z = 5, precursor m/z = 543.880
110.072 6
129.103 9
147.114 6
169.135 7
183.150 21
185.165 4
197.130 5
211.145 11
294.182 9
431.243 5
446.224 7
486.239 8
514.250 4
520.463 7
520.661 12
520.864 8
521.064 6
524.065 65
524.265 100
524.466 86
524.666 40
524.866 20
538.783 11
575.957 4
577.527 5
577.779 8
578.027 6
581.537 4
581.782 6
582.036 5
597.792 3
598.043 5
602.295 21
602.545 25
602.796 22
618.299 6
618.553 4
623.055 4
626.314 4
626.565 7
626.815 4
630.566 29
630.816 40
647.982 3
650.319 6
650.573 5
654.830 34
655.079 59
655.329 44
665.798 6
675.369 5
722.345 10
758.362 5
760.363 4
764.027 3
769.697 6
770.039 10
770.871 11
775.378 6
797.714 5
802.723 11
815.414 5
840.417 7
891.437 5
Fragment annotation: 147.114 = y1 +K, 294.182 = y2 +F, 431.243 = y3 +H, 675.369 = y5 +ML, 891.437 = y7 +TD, 446.224 = y7(2+), 538.783 = y9(2+) +GK, 769.697 = y19(3+), 802.723 = y20(3+) +V, 840.417 = y21(3+) +L, 524.065 = y22(5+) +P, 197.130 = b2 +VP, 129.103 = y1-H2O, 169.135 = a2, 110.072 = imm H, 524.265 = y22(5+)+i, 524.466 = y22(5+)+2i, 524.666 = y22(5+)+3i, 770.039 = y19(3+)+i
Peptide call: VPLVSTREEDRNQDGKTDMLHFK
Probability correct: 0.90
Formula: C115H187N35O39S; Protein: Transmembrane protein 231 (TMEM231, Q9H6L2); Location: 99-121; Stretches of unproven order: S5-D14, G15-K16, T17-D18, M19-L20

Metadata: Source species: Homo sapiens. The protease here was trypsin. Fragmentation was carried out by HCD.